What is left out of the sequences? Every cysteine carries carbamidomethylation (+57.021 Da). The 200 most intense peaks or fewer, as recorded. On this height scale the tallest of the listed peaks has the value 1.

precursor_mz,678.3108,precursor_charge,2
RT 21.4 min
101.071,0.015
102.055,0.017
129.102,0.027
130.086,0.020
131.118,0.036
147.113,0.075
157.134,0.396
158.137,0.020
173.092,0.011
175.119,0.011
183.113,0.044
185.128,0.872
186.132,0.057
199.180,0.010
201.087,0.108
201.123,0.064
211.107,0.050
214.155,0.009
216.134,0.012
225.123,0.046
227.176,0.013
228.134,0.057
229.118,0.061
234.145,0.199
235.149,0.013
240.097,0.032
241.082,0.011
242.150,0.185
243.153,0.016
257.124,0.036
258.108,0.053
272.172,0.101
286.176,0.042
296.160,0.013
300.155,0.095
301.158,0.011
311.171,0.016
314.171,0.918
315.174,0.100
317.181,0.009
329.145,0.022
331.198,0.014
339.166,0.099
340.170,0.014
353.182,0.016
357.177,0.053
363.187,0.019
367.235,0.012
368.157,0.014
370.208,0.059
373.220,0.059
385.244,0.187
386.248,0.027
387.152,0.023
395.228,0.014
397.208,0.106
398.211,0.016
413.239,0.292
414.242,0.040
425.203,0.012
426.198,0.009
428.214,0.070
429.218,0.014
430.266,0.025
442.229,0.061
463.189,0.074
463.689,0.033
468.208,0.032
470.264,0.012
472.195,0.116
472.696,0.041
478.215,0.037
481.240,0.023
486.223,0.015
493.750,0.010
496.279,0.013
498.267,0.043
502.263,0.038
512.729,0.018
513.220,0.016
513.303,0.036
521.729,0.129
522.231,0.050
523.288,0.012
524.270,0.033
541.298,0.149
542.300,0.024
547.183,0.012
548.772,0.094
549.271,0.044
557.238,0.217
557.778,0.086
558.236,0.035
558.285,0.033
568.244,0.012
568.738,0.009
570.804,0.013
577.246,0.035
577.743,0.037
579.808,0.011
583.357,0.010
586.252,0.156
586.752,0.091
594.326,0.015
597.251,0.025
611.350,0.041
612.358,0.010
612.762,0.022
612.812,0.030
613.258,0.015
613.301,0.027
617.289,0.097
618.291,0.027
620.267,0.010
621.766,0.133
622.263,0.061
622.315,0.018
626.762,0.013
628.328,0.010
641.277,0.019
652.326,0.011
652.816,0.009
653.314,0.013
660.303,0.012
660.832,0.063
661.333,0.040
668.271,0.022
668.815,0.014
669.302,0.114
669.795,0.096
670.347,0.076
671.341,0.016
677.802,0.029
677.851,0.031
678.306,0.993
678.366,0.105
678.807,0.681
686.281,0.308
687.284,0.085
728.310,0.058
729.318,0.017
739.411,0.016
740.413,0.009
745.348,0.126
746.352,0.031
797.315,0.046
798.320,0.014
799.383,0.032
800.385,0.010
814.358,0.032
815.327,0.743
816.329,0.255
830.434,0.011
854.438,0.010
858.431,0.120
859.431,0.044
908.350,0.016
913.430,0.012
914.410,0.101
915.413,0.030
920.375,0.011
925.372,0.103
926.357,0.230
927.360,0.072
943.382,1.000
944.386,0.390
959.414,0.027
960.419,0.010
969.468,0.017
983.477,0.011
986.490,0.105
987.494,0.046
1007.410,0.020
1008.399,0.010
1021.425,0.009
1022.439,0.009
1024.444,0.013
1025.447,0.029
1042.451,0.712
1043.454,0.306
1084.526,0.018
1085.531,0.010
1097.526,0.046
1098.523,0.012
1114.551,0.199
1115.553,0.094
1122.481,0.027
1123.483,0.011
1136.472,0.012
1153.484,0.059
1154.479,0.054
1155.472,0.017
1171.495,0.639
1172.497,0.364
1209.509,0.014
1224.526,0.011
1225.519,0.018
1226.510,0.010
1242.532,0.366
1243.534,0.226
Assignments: 101.071 (imm. Q); 102.055 (imm. E); 129.102 (y1-H2O); 130.086 (y1-NH3); 147.113 (y1); 157.134 (a2); 158.137 (a2 13C); 173.092 (AE-CO internal); 185.128 (b2); 186.132 (b2 13C); 201.087 (AE internal); 201.123 (EV-CO internal); 211.107 (EV-H2O internal); 216.134 (y2-H2O); 228.134 (VQ internal); 229.118 (EV internal); 234.145 (y2); 235.149 (y2 13C); 240.097 (QE-H2O internal); 258.108 (QE internal); 286.176 (a3); 296.160 (b3-H2O); 300.155 (AEV internal); 301.158 (AEV internal 13C); 314.171 (b3); 315.174 (b3 13C); 339.166 (EVQ-H2O internal); 340.170 (EVQ-H2O internal 13C); 357.177 (EVQ internal); 385.244 (a4); 386.248 (a4 13C); 387.152 (QEE internal); 395.228 (b4-H2O); 397.208 (y3); 398.211 (y3 13C); 413.239 (b4); 414.242 (b4 13C); 428.214 (AEVQ internal); 429.218 (AEVQ internal 13C); 463.189 (y7-H2O++); 463.689 (y7-H2O++ 13C); 472.195 (y7++); 472.696 (y7++ 13C); 486.223 (EVQE internal); 512.729 (y8-H2O++); 513.220 (y8-NH3++); 513.303 (a5); 521.729 (y8++); 522.231 (y8++ 13C); 523.288 (b5-H2O); 524.270 (b5-NH3); 541.298 (b5); 542.300 (b5 13C); 547.183 (QEEC internal); 557.238 (y4); 558.236 (y4 13C); 577.246 (y9-H2O++); 577.743 (y9-NH3++); 586.252 (y9++); 586.752 (y9++ 13C); 612.762 (y10-H2O++); 613.258 (y10-H2O++ 13C); 621.766 (y10++); 622.263 (y10++ 13C); 652.326 (b6-H2O); 653.314 (b6-NH3); 668.271 (y5-H2O); 669.302 (p-H2O++); 669.795 (p-NH3++); 670.347 (b6); 686.281 (y5); 687.284 (y5 13C); 797.315 (y6-H2O); 798.320 (y6-H2O 13C); 799.383 (b7); 800.385 (b7 13C); 815.327 (y6); 816.329 (y6 13C); 925.372 (y7-H2O); 926.357 (y7-NH3); 927.360 (y7-NH3 13C); 943.382 (y7); 944.386 (y7 13C); 959.414 (b8); 960.419 (b8 13C); 1024.444 (y8-H2O); 1042.451 (y8); 1043.454 (y8 13C); 1122.481 (b9); 1123.483 (b9 13C); 1153.484 (y9-H2O); 1154.479 (y9-H2O 13C); 1171.495 (y9); 1172.497 (y9 13C); 1209.509 (b10); 1224.526 (y10-H2O); 1242.532 (y10); 1243.534 (y10 13C)
Proposed peptide: IAEVQEECYSK
Estimated probability: 99%
Runners-up: none
Mods: only the fixed ones | Chemical formula: C57H90N14O22S | Share of listed intensity explained: 71% | Cleavages seen: 10 of 10 | Neutral mass: 1354.607 Da | Order not fixed by the main ion series: none

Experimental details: Sample conditions: run type: standard. MS2 fragmentation method: HCD. These are synthetic peptides, not a digest.